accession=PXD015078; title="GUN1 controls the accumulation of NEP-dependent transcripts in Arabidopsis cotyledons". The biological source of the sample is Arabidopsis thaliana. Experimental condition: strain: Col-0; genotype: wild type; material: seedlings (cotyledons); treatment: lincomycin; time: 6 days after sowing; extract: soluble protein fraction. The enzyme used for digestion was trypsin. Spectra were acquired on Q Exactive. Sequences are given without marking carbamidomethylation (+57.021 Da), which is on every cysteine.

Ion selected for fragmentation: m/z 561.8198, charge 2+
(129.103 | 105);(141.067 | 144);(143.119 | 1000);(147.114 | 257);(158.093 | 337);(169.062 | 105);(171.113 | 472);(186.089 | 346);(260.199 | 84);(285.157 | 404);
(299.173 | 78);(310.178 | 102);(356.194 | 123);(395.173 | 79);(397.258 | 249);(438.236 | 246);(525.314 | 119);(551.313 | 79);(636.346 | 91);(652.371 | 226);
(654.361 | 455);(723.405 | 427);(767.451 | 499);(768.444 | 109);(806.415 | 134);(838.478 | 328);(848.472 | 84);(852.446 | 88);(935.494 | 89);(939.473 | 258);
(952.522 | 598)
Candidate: AVNALEQHIK
Probability: 99%
Modified residues: none
Formula: C49H83N15O15
Error: +5.1 ppm
Intensity explained: 73%
Bond coverage: 8 of 9
Measured neutral mass: 1121.625 Da
Order taken from the database: A1-V2
Peak labels: y1-H2O+ = 129.10; a2+ = 143.12; y1+ = 147.11; int. NA-CO = 158.09; b2+ = 171.11; int. NA = 186.09; y2+ = 260.20; b3+ = 285.16; int. NAL = 299.17; b4+ = 356.19; y3+ = 397.26; y4+ = 525.31; y5-H2O+ = 636.35; y5+ = 654.36; y6+ = 767.45; y7+ = 838.48; y8-NH3+ = 935.49; y8+ = 952.52